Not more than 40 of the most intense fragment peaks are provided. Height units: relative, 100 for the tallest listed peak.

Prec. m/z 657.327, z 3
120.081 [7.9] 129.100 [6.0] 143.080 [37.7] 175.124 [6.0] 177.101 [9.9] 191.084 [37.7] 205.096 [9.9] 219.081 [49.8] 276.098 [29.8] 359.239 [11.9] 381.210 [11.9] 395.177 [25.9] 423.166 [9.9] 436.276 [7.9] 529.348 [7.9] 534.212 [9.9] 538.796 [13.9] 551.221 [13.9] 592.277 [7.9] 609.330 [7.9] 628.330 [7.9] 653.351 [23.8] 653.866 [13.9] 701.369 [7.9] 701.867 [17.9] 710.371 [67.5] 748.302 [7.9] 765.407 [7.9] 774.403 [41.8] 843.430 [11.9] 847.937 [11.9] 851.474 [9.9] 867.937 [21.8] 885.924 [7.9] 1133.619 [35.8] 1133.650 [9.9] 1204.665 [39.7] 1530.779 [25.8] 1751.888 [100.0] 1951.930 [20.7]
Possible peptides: {"SMGFQNTAGPQGHQAVALR": 0.99}
PTMs: none
Molecular formula: C83H132N28O26S
Theoretical neutral mass: 1968.9588 Da
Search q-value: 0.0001
Order not shown by the fragments: S1-M2, P10-Q11, G12-Q14, A15-V16, A17-R19
Fragment ions: imm. F (120.081), internal GF-CO (177.101), a2 (191.084), internal GF (205.096), b2 (219.081), b3 (276.098), y3 (359.239), b4 (423.166), y5 (529.348), y10++ (538.796), b5 (551.221), y13++ (653.351), y14-H2O++ (701.369), y14-NH3++ (701.867), y14++ (710.371), b7-H2O (748.302), y15-H2O++ (765.407), y15++ (774.403), y16++ (847.937), y8 (851.474), y17-NH3++ (867.937), y11 (1133.619), y12 (1204.665), y15-NH3 (1530.779), y17 (1751.888)

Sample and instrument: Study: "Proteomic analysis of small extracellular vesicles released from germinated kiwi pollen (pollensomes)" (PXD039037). The sample derives from Actinidia chinensis. The sample: material: extracellular vesicles from pollen; treatment: germinated pollen; medium: germination medium (10% sucrose, boric acid, calcium nitrate). The protein sample was treated with trypsin for digestion. Tandem mass spectra were obtained on TripleTOF 6600.